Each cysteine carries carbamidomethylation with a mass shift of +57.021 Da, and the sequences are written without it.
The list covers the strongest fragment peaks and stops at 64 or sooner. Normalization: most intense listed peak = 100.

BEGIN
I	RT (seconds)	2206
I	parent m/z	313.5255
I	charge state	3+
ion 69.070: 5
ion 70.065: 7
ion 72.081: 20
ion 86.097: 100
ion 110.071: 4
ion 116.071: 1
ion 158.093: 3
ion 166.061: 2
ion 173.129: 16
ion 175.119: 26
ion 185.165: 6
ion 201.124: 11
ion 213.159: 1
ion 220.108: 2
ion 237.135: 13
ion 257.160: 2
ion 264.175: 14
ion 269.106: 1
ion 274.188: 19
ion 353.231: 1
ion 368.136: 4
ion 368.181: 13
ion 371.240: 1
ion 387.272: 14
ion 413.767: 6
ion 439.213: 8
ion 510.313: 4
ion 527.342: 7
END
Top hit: VHMAIIVR
Posterior probability: 0.99
Elemental formula: C42H75N13O9S
Theoretical neutral mass: 937.5531 Da
Mass error: +1.6 ppm
Matched intensity: 70%
Cleavages seen: 5 of 7
Observed mass: 937.555 Da
Order taken from the database: V1-H2, M3-A4
Explained peaks: y1 +R (175.119), y2 +V (274.188), y3 +I (387.272), b2 +VH (237.135), b4 +MA (439.213), b4(2+) (220.108), y1-NH3 (158.093), y2-NH3 (257.160), int IV-CO (185.165), int IV (213.159), int HM (269.106), V immonium (72.081), L/I immonium (86.097), H immonium (110.071)

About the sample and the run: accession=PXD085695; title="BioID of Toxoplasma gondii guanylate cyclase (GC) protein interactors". The sample originates from Toxoplasma gondii RH. Experimental condition: strain: RH; material: tachyzoites (purified from human foreskin fibroblasts); treatment: biotin 160 µM; time: 18 h; medium: D10 medium on human foreskin fibroblasts; extract: streptavidin pull-down of biotinylated proteins, on-bead trypsin digest. The proteins underwent trypsin digestion. Note that the instrument was Q Exactive.